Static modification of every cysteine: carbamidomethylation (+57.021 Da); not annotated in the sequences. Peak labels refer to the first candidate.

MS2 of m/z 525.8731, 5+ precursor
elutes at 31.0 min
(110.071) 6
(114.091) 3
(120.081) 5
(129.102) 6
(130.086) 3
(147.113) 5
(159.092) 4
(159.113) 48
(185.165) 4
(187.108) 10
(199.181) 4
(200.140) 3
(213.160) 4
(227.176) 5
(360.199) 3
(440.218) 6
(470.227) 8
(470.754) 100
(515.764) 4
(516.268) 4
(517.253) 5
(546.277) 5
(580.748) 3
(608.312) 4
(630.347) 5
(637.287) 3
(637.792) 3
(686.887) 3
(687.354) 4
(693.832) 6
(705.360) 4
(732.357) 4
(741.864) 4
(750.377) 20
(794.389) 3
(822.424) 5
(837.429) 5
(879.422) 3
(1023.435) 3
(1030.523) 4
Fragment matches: 147.113 [y1 +K], 470.754 [y7 2+], 705.360 [y12 2+], 187.108 [b2 +SV], 129.102 [y1-H2O], 130.086 [y1-NH3], 159.113 [a2], 185.165 [int. VI-CO], 199.181 [int. IL-CO], 213.160 [int. VI], 227.176 [int. IL], 470.227 [int. PTGVD], 608.312 [int. PRPEQ], 110.071 [immonium H], 159.092 [immonium W]
Sequence: SVILLHACAHNPTGVDPRPEQWK [toss-up, 60%]
Measured neutral mass: 2624.329 Da

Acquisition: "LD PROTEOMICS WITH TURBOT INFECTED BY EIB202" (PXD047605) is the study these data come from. The sample is from Scophthalmus maximus. Sample details: material: liver lipid droplets; time: 48 hours post-injection; treatment: PBS injection (control). The sample was digested using trypsin. Instrument: Q Exactive HF, HCD.